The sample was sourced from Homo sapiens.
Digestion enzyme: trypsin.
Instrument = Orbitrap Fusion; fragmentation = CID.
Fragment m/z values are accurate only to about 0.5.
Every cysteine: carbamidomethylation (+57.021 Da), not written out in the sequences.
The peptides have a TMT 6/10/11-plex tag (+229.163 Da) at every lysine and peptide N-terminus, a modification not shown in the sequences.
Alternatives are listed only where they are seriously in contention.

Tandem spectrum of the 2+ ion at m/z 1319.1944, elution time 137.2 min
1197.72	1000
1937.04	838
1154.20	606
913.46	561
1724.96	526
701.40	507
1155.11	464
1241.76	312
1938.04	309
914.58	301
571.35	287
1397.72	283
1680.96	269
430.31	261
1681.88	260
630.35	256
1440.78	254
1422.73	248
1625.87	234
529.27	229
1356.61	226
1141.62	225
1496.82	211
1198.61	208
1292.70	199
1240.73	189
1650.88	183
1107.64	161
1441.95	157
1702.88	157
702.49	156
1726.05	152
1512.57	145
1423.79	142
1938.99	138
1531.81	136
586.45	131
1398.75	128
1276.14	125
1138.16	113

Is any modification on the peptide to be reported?
No.

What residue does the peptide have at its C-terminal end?
Arginine, symbol R.

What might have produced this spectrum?
AEVTAPDVEVSLPSVEVDVEAPR (99%)

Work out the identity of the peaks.
1197.72,y11
1937.04,y18
913.46,b7
1724.96,y16
701.40,b5
1938.04,y18 isotope
571.35,y5
1397.72,y13
430.31,b2
630.35,b4
1440.78,b12
1422.73,b12-H2O
1625.87,y15
529.27,b3
1141.62,b9
1496.82,y14
1198.61,y11 isotope
1292.70,y12-H2O
1240.73,b10
1441.95,b12 isotope
702.49,b5 isotope
1726.05,y16 isotope
1423.79,b12-H2O isotope
1398.75,y13 isotope

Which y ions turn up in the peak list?
y5, y11, y13, y14, y15, y16 and y18.